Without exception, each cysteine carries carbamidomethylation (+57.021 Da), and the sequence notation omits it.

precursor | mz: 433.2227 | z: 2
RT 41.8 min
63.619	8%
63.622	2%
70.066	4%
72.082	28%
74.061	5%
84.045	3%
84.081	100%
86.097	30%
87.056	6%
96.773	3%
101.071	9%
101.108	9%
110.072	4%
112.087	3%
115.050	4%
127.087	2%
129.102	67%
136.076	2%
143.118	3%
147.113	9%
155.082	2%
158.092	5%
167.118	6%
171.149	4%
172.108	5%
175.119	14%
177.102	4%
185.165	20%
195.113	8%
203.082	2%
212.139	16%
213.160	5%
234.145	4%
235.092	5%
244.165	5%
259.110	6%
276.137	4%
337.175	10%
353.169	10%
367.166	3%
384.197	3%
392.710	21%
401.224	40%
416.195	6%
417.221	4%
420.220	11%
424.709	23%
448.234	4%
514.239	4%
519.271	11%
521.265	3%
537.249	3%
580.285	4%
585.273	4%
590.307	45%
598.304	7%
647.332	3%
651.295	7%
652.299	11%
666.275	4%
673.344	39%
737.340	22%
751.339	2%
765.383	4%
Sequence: KM(+15.99)AACLR
Confidence: 99%
Close rivals: none
Elemental formula: C34H64N12O10S2
Precursor mass error: -0.2 ppm
Annotation:
m/z 84.081: Imm-K-NH3
m/z 86.097: Imm-L/I
m/z 101.108: a1+
m/z 112.087: Imm-R-NH3
m/z 158.092: y1-NH3+
m/z 175.119: y1+
m/z 212.139: b2-CH4SO+
m/z 259.110: b2-NH3+
m/z 276.137: b2+
m/z 401.224: parent-CH4SO++
m/z 416.195: internal-AACL
m/z 424.709: parent-NH3++
m/z 448.234: y3+
m/z 519.271: y4+
m/z 590.307: y5+
m/z 673.344: y6-CH4SO+
m/z 737.340: y6+

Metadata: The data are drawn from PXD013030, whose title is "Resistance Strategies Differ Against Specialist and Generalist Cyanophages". The sample: organism: Synechococcus; treatment: cyanophage infection. Proteins were proteolysed with trypsin. Recorded with HCD fragmentation (instrument: Q Exactive).